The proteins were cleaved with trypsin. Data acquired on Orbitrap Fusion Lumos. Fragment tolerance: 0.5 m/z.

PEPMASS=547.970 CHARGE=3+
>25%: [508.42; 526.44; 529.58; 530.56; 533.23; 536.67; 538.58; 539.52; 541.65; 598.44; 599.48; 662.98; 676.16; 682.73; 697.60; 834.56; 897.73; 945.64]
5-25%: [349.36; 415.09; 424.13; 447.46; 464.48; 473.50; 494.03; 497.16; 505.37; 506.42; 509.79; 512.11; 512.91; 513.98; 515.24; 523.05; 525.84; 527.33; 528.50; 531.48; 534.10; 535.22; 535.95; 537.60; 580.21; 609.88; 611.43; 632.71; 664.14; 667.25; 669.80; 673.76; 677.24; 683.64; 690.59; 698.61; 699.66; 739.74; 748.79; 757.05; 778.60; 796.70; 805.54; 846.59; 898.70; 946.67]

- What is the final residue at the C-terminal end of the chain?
  Lysine, written K.

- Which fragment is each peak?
  - 349.36: y7²⁺
- 424.13: b7²⁺
- 473.50: b8²⁺
- 523.05: b9²⁺
- 541.65: y5
- 598.44: y6
- 599.48: y6+i
- 669.80: b12²⁺
- 676.16: y13²⁺
- 697.60: y7
- 698.61: y7+i
- 748.79: b14²⁺
- 796.70: y8
- 846.59: b7
- 897.73: y9
- 898.70: y9+i
- 945.64: b8
- 946.67: b8+i

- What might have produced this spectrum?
  * YKDQPLTVVGVHSAK - 99%

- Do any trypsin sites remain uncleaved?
  No cut occurred after K2, so the count is 1.